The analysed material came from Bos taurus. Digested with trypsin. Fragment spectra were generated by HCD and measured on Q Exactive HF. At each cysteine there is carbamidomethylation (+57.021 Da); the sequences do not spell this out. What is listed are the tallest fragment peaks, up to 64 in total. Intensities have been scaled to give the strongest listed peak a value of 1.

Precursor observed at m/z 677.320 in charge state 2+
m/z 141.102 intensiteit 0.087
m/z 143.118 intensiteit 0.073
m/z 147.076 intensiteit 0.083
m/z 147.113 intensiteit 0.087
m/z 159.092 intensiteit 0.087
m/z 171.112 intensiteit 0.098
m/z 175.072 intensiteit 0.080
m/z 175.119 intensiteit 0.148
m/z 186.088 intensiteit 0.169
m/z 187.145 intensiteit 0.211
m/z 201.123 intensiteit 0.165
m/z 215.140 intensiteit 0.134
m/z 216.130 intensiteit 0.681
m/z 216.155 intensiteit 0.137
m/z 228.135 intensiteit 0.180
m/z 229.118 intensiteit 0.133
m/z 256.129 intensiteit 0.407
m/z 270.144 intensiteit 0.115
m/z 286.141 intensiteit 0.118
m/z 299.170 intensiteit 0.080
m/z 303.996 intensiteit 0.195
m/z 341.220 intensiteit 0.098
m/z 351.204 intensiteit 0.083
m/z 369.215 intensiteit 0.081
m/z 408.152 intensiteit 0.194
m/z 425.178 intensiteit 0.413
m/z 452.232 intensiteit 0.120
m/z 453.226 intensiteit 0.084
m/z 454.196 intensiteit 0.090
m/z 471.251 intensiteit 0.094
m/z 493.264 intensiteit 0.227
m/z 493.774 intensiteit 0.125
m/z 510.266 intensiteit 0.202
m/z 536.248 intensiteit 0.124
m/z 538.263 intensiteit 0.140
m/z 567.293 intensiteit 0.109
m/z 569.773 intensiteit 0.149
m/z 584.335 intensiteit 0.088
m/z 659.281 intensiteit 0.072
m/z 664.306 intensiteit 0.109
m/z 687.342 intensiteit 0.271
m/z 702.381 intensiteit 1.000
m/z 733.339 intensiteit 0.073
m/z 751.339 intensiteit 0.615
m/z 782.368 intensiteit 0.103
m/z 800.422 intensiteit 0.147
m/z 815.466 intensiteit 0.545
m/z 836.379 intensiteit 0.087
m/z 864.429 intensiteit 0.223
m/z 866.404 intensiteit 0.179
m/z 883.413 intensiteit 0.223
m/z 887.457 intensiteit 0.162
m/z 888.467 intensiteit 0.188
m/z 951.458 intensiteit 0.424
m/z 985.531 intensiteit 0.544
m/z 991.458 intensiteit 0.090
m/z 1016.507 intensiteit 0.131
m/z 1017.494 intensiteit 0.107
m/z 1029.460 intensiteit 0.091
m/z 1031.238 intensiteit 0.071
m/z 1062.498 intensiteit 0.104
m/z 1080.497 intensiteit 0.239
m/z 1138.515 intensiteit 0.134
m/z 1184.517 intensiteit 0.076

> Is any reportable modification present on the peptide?
Yes, the following: oxidation on M11.

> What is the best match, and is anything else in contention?
SSVESLSQDVM[Oxidation]R
Estimated confidence: high, 99%
Other contenders: none close

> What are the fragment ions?
ion	m/z
y(6)+	751.339
y(8)+	951.458
b(3)-H2O+	256.129
y(6)-CH4SO+	687.342
y(9)+	1080.497
y(7)+	864.429
y(8)-CH4SO+	887.457
y(1)+	175.119
y(7)-CH4SO+	800.422
y(9)-CH4SO+	1016.507
y(4)+	536.248
y(5)+	664.306
y(9)-H2O+	1062.498
a(2)+	147.076
b(2)+	175.072
y(6)-H2O+	733.339
Probable second peptide in the scan: VADWTGATYQDK/2 at m/z 677.82, with y(1)+ 147.113, b(2)+ 171.112, b(3)+ 286.141, y(7)+ 782.368, y(8)+ 883.413, y(10)+ 1184.517